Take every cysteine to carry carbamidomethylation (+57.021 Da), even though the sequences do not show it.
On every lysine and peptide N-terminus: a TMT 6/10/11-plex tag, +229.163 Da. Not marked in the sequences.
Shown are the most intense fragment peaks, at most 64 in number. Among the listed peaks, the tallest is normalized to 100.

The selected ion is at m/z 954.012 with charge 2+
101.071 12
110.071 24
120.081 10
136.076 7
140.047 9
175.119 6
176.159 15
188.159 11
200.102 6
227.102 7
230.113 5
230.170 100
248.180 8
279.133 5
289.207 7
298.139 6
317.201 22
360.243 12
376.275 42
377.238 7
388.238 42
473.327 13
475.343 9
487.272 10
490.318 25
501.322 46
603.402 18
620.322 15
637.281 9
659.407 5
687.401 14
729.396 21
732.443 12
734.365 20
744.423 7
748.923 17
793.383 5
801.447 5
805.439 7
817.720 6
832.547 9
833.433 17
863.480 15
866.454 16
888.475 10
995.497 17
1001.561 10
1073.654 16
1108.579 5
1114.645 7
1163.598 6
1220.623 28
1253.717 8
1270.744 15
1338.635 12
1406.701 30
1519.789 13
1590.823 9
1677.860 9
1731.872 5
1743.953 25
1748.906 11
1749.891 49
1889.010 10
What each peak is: {"y6+": 637.281, "y7+ +R": 793.383, "y11+": 1163.598, "y12+ +G": 1220.623, "y13+ +W": 1406.701, "y14+ +L": 1519.789, "y15+ +A": 1590.823, "b1+ +S": 317.201, "b2+ +A": 388.238, "b3+ +L": 501.322, "b4+ +W": 687.401, "b5+ +G": 744.423, "b6+ +G": 801.447, "b7+ +S": 888.475, "b8+ +L": 1001.561, "b9+ +L": 1114.645, "b10+ +R": 1270.744, "b12++ +PE": 748.923, "b15++ +ATG": 863.480, "b10-NH3+": 1253.717, "a1+": 289.207, "a2+": 360.243, "a3+": 473.327, "a4+": 659.407, "internal ATG": 230.113, "internal PEA": 298.139, "imm Y": 136.076, "tag ion": 230.170}
Suggested sequence: SALWGGSLLRPEATGY (confidence 99%)
PTMs: only the fixed ones
Chemical formula: C84[13C]4H136N21[15N]O25
Calculated monoisotopic mass: 1906.0152 Da
Share of listed intensity explained: 49%
Bond coverage: 12 of 15
Termini: one end was not made by the enzyme
Residues the ladder does not order: P11-E12, A13-G15

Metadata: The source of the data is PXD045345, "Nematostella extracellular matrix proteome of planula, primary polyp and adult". Organism of origin: Nematostella vectensis. Recorded for this sample: material: decellularized mesoglea (extracellular matrix). Proteins were proteolysed with trypsin. The instrument was Q Exactive.